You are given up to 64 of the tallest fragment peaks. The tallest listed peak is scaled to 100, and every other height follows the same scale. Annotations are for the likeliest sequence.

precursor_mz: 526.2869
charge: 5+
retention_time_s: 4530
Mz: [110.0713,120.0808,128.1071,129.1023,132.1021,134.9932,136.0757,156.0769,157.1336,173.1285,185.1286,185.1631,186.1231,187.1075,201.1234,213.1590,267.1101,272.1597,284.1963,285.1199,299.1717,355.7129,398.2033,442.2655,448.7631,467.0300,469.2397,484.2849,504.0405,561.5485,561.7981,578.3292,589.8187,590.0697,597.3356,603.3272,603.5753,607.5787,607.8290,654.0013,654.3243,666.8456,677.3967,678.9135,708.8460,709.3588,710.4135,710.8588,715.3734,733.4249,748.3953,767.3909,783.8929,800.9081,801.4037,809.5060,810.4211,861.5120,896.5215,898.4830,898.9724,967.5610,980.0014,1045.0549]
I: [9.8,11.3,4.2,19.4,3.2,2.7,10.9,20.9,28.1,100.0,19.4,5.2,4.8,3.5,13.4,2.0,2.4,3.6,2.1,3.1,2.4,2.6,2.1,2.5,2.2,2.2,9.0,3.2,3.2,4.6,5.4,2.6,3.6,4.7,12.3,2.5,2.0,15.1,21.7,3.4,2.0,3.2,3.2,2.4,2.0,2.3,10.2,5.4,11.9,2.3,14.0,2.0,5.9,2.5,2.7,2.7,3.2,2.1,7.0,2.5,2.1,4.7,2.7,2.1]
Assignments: 156.0769 is y1+ +H; 285.1199 is y2+ +E; 398.2033 is y3+ +L; 469.2397 is y4+ +A; 597.3356 is y5+ +K; 299.1717 is y5++; 710.4135 is y6+ +I; 355.7129 is y6++; 896.5215 is y8+ +SV; 448.7631 is y8++; 967.5610 is y9+ +A; 484.2849 is y9++; 666.8456 is y12++ +DSY; 783.8929 is y14++ +FS; 980.0014 is y17++ +YTK; 715.3734 is y19+++ +GK; 748.3953 is y20+++ +V; 201.1234 is b2+ +SI; 272.1597 is b3+ +A; 267.1101 is y2-H2O+; 173.1285 is a2+; 157.1336 is int(IA-CO); 185.1286 is int(IA); 185.1631 is int(LV-CO); 186.1231 is int(GK); 187.1075 is int(SV); 213.1590 is int(LV); 284.1963 is int(ALV); 442.2655 is int(KALE); 110.0713 is immonium H; 120.0808 is immonium F; 136.0757 is immonium Y
Rank 1: SIALVGKYTKFSDSYASVIKALEH
Match confidence: 0.99
Modified residues: none | Elemental formula: C121H191N29O36 | Error: -1.0 ppm | Matched intensity: 70% | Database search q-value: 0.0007 | Measured neutral mass: 2626.398 Da

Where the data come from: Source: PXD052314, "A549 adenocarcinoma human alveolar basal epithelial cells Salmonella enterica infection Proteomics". Species listed for the study: Escherichia coli and Homo sapiens. Which protease was used? None; the peptides were measured undigested. The mass spectrometer used was Orbitrap Exploris 480, with HCD as the fragmentation method.